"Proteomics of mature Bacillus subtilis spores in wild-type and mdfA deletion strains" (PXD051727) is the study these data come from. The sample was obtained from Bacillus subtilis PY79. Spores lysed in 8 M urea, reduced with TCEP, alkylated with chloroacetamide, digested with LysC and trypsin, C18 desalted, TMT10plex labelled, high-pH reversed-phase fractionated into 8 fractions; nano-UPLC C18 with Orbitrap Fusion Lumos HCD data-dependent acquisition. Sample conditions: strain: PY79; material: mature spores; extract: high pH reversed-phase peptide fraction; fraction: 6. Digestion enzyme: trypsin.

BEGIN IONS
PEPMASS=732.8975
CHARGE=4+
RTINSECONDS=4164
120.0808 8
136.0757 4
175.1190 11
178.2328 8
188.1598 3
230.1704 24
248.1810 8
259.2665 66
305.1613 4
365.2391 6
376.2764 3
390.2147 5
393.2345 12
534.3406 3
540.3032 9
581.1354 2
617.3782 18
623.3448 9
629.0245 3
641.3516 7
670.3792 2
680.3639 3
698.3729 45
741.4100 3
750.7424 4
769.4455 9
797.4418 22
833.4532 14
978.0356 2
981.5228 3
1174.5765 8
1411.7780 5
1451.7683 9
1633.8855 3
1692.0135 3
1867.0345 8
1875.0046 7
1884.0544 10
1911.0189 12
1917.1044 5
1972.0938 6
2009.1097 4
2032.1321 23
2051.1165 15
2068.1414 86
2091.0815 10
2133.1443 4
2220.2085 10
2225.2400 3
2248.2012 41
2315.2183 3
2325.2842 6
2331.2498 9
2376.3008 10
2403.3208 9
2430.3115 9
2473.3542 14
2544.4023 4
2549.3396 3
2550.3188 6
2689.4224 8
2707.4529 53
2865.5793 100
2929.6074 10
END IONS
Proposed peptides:
1. [TMT6plex]-YFTGVPSPVK[TMT6plex]RPEDTDM[Oxidation]VIFR (prob. 0.99)
Monoisotopic mass: 2927.5621 Da | Precursor mass error: -0.4 ppm | Intensity explained: 50% | Backbone bonds with an ion: 11 of 20 | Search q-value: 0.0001 | Neutral mass: 2927.561 Da
Assignments: immonium F 120.0808 | immonium Y 136.0757 | y1 175.1190 | tag ion 230.1704 | y2-NH3 305.1613 | a1 365.2391 | b1 393.2345 | y4 534.3406 | b2 540.3032 | y5-CH4SO 617.3782 | b3-H2O 623.3448 | b3 641.3516 | a4 670.3792 | b4-H2O 680.3639 | b4 698.3729 | a5 769.4455 | b5 797.4418 | y7-CH4SO 833.4532 | b7 981.5228 | y10-CH4SO 1174.5765 | y14-CH4SO 1884.0544 | b13 1917.1044 | b14 2032.1321 | y16-CH4SO 2068.1414 | a16 2220.2085 | b16 2248.2012 | y19-CH4SO 2325.2842 | b17-CH4SO 2331.2498 | b18-CH4SO 2430.3115